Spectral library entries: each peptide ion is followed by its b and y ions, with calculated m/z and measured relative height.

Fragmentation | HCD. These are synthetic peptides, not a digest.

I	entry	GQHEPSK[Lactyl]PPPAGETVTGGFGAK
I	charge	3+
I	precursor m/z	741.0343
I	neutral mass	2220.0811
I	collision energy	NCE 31
       M/Z          I        ion
   138.089         28       y3++
   147.113        999         y1
   186.087        163         b2
   218.150        271         y2
   240.134        280       y5++
   275.124        545       b5++
   275.171        157         y3
   319.169         70       y7++
   323.146        154         b3
   418.698         76       b7++
   422.240        105         y4
   452.189        819         b4
   467.225         58       b8++
   479.261         39         y5
   512.259         33      y11++
   515.751         46       b9++
   536.283        257         y6
   564.278        138      b10++
   596.304        375      y13++
   636.274        195         b6
   637.330        418         y7
   644.830        633      y14++
   693.357        995      y15++
   836.390        957         b7
   837.446        172         y9
   871.921         18      b17++
   900.432        201      b18++
   966.489         51        y10
  1023.511        468        y11
  1030.495         20         b9
  1094.548        545        y12
  1191.600        299        y13
  1198.585         30        b11
  1288.653        392        y14
  1385.706         65        y15

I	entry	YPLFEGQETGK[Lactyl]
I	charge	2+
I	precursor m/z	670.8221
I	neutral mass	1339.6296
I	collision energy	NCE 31
       M/Z          I        ion
   219.134        194         y1
   261.123        980         b2
   276.155         24         y2
   374.207        323         b3
   377.203         19         y3
   506.246        210         y4
   521.276        119         b4
   540.764         29       y9++
   589.290        481      y10++
   634.304        110         y5
   691.326        729         y6
   820.368        767         y7
   835.398         85         b7
   967.437        999         y8
  1080.521        682         y9
  1177.573        173        y10

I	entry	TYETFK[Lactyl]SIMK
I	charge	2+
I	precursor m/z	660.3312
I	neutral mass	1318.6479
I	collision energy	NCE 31
       M/Z          I        ion
   147.113        861         y1
   265.118        999         b2
   278.153        381         y2
   339.696          4       y5++
   391.237        121         y3
   394.161        250         b3
   463.754         23       y7++
   465.216          5       b7++
   478.269        635         y4
   495.209         60         b4
   521.758         12       b8++
   528.276         88       y8++
   609.807          7       y9++
   678.385        308         y5
   825.454        448         y6
   926.502        776         y7
  1055.544        962         y8
  1218.608         38         y9

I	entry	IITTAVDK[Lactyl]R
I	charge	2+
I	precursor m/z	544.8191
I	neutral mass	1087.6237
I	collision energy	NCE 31
       M/Z          I        ion
   175.119        252         y1
   227.175        297         b2
   328.223         74         b3
   375.235        247         y2
   490.262         89         y3
   500.308         87         b5
   589.330        150         y4
   660.367        173         y5
   761.415        263         y6
   862.463        999         y7
   975.547         71         y8

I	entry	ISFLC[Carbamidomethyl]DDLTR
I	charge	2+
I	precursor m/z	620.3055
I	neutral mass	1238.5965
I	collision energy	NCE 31
       M/Z          I        ion
   175.119        612         y1
   201.123        999         b2
   348.192         55         b3
   389.251         28         y3
   390.171         43       y6++
   446.713         16       y7++
   461.276         13         b4
   504.278        138         y4
   619.305        148         y5
   736.333         24         b6
   779.335        244         y6
   851.360         24         b7
   892.419        231         y7
  1039.488         65         y8
  1065.492         31         b9
  1126.520         94         y9